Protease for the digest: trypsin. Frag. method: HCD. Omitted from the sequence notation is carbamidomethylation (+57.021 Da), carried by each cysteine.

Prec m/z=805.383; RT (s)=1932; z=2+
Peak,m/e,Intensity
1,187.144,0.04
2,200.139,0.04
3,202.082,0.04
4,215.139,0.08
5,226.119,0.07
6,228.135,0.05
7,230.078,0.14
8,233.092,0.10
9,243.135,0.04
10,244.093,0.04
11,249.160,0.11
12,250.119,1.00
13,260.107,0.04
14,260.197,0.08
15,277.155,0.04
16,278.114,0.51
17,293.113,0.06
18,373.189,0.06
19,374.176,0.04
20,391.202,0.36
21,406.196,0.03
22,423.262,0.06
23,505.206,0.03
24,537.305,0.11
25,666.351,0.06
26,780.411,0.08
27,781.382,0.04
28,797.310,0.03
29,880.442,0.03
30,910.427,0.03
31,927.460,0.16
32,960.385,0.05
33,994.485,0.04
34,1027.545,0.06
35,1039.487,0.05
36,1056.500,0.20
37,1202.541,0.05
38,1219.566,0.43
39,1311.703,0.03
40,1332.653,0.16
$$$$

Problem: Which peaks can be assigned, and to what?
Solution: 260.20 is y2+, 423.26 is y3+, 537.31 is y4+, 666.35 is y5+, 927.46 is y7+, 1056.50 is y8+, 1219.57 is y9+, 1332.65 is y10+, 278.11 is b2+, 391.20 is b3+, 910.43 is y7-NH3+, 1039.49 is y8-NH3+, 1202.54 is y9-NH3+, 260.11 is b2-H2O+, 373.19 is b3-H2O+, 374.18 is b3-NH3+, 250.12 is a2+, 244.09 is int NE, 249.16 is int YI-CO, 277.16 is int YI, 293.11 is int YE, 406.20 is int IYE, 505.21 is int FNEN

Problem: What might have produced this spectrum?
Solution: NYIYEFNENYLK (99%)